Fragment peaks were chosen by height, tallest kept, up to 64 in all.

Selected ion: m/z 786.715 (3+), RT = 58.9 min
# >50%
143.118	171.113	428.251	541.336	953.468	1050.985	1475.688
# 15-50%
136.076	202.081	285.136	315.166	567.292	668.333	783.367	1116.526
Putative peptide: VASPMIFHPDFYGIDTPHADK
P(correct): 90%
Modified residues: none
Explained intensity: 80%
Bonds covered: 8 of 20
Stretches of unproven order: V1-A2, P4-H8, P9-F11, G13-I14, P17-K21
Matched peaks: [(1475.69, "y13"), (171.11, "b2"), (143.12, "a2"), (1050.99, "y18 2+"), (953.47, "y9"), (567.29, "y5"), (315.17, "y3-H2O"), (668.33, "y6"), (1116.53, "y10"), (783.37, "y7"), (285.14, "int FH"), (136.08, "immonium Y")]

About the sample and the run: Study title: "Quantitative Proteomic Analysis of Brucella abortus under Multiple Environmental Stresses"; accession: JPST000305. Organism of origin: Brucella abortus. The protease here was trypsin. Source instrument: Q Exactive.